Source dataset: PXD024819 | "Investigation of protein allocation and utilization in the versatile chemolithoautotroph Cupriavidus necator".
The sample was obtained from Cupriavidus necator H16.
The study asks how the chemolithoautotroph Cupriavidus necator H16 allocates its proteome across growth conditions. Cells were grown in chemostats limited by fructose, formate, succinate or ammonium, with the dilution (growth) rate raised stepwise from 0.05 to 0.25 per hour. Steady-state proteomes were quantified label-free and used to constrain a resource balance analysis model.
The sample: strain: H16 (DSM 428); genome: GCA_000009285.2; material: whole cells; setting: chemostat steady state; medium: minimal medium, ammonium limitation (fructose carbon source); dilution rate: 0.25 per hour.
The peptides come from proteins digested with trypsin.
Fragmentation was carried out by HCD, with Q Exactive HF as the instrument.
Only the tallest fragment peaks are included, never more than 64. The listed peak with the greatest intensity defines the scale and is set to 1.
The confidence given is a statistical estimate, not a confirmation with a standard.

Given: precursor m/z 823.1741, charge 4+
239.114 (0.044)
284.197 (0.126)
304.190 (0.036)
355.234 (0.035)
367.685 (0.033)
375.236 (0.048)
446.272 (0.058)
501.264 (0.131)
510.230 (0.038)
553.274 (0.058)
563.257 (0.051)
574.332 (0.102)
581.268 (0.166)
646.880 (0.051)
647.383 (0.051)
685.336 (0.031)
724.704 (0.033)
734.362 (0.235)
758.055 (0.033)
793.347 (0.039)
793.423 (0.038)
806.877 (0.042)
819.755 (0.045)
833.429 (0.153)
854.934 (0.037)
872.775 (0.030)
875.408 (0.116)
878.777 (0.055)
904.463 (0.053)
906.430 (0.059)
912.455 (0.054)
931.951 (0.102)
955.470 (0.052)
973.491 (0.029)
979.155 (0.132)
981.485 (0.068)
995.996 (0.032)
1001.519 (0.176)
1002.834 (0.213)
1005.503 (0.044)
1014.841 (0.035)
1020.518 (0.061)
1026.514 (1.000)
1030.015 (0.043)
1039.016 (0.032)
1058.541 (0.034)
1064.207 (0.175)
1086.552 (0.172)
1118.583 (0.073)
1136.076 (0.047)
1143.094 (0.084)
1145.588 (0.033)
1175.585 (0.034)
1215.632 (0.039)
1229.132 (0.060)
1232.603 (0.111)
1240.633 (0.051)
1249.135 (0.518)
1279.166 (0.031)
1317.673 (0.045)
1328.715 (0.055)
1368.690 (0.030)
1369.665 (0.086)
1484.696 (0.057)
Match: VLAAAETHPDIPIVLHQDHGSSPAVC(cam)QASIR
Reliability: 99%
Lower-ranked matches: none close
Modifications: carbamidomethylation on C26
Monoisotopic mass: 3288.6673 Da
Precursor error: -0.0 ppm
Explained intensity: 83%
Bond coverage: 26 of 30
Protein match: Fructose-bisphosphate aldolase, plasmid (cbbAP, Q59101)
Position in protein: 66-96
Taxon: Cupriavidus necator
Measured neutral mass: 3288.667 Da
Termini: one end was not made by the enzyme
Order taken from the database: P9-D10, S29-R31
Labelled peaks:
239.114 (0.044) (internal TH)
284.197 (0.126) (b3)
304.190 (0.036) (?)
355.234 (0.035) (b4)
367.685 (0.033) (y6 2+)
375.236 (0.048) (y3)
446.272 (0.058) (y4)
501.264 (0.131) (y9 2+)
510.230 (0.038) (?)
553.274 (0.058) (?)
563.257 (0.051) (?)
574.332 (0.102) (y5)
581.268 (0.166) (?)
646.880 (0.051) (?)
647.383 (0.051) (?)
685.336 (0.031) (y13 2+)
724.704 (0.033) (y20 3+)
734.362 (0.235) (y6)
758.055 (0.033) (?)
793.347 (0.039) (?)
793.423 (0.038) (b8)
806.877 (0.042) (y15 2+)
819.755 (0.045) (b24 3+)
833.429 (0.153) (y7)
854.934 (0.037) (?)
872.775 (0.030) (?)
875.408 (0.116) (y16 2+)
878.777 (0.055) (y24 3+)
904.463 (0.053) (y8)
906.430 (0.059) (?)
912.455 (0.054) (y25 3+)
931.951 (0.102) (y17 2+)
955.470 (0.052) (y26 3+)
973.491 (0.029) (?)
979.155 (0.132) (y27 3+)
981.485 (0.068) (y18 2+)
995.996 (0.032) (?)
1001.519 (0.176) (y9)
1002.834 (0.213) (y28 3+)
1005.503 (0.044) (b10)
1014.841 (0.035) (?)
1020.518 (0.061) (?)
1026.514 (1.000) (y29 3+)
1030.015 (0.043) (?)
1039.016 (0.032) (?)
1058.541 (0.034) (?)
1064.207 (0.175) (y30 3+)
1086.552 (0.172) (y20 2+)
1118.583 (0.073) (b11)
1136.076 (0.047) (b22-H2O 2+)
1143.094 (0.084) (y21 2+)
1145.588 (0.033) (?)
1175.585 (0.034) (y11)
1215.632 (0.039) (b12)
1229.132 (0.060) (b24 2+)
1232.603 (0.111) (y12)
1240.633 (0.051) (y23-NH3 2+)
1249.135 (0.518) (y23 2+)
1279.166 (0.031) (?)
1317.673 (0.045) (y24 2+)
1328.715 (0.055) (b13)
1368.690 (0.030) (?)
1369.665 (0.086) (y13)
1484.696 (0.057) (y14)